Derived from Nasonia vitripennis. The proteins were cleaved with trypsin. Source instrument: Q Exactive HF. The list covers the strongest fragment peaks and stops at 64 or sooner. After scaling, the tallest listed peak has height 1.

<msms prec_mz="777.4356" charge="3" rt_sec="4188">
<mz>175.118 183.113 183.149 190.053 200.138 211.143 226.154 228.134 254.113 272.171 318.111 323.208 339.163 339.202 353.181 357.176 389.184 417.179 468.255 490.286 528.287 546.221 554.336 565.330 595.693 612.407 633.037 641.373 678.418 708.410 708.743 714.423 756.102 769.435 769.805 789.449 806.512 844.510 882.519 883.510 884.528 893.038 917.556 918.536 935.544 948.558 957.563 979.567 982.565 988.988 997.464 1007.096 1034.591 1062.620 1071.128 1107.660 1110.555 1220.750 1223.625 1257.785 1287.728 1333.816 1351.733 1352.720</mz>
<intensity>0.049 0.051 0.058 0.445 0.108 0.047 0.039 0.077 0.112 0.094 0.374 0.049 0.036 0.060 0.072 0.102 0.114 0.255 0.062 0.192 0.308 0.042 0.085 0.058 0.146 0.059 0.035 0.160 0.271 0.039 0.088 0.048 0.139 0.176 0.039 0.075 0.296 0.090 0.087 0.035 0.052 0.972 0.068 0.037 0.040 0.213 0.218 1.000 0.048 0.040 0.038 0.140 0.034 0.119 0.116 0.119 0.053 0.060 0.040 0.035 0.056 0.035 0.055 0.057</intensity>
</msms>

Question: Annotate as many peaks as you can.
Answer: y1 (175.118), int. PL-CO (183.149), b1 (190.053), int. QV-CO (200.138), int. PL (211.143), int. PK (226.154), int. QV (228.134), b2-CH4SO (254.113), b2 (318.111), int. PPK (323.208), int. QVE-H2O (339.163), int. PLQ (339.202), b3-CH4SO (353.181), int. QVE (357.176), a3 (389.184), b3 (417.179), y8^2 (490.286), y4 (528.287), b4 (546.221), y9^2 (554.336), int. PPKEL (565.330), y5 (641.373), int. PPKELL (678.418), y18^3 (714.423), p-CH4SO^3 (756.102), y6 (769.435), y14^2 (844.510), y7 (882.519), y15-NH3^2 (884.528), y15^2 (893.038), y16-H2O^2 (948.558), y16^2 (957.563), y8 (979.567), b8 (997.464), y17^2 (1007.096), y18-NH3^2 (1062.620), y18^2 (1071.128), y9 (1107.660), b9 (1110.555), y10 (1220.750), b10 (1223.625), b11-CH4SO (1287.728), y11 (1333.816), b11 (1351.733)

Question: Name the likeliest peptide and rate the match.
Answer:
* [Acetyl]-M[Oxidation]QVEPPKELLKPLQLPQQR | 99%